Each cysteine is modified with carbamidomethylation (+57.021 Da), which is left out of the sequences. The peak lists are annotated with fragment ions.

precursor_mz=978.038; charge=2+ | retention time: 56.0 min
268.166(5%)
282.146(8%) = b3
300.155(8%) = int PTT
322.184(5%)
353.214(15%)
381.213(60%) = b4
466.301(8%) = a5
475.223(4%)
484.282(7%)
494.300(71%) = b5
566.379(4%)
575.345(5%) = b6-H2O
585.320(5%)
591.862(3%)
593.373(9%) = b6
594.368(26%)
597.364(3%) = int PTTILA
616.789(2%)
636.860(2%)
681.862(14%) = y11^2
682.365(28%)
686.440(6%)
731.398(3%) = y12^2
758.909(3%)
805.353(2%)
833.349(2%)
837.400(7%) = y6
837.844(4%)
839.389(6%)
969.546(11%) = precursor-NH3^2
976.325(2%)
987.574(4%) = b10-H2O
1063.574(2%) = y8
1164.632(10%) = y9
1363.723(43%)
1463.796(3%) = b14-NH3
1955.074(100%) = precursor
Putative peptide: [Gln->pyro-Glu]-QVAVLVPTTILAYQHYR
Certainty: fairly confident
Competing matches: none close
Calculated mass: 1954.0676 Da
Bonds covered: 7 of 16
From protein: Transcription-repair-coupling factor (mfd, A0A1J7CSH5)
Measured neutral mass: 1954.061 Da
Stretches of unproven order: Q1-A3, P7-T8, A12-R17

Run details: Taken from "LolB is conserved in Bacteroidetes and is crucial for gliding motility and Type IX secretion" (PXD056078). Source species: Flavobacterium johnsoniae. Protein digestion was performed with trypsin. Instrument | timsTOF Pro.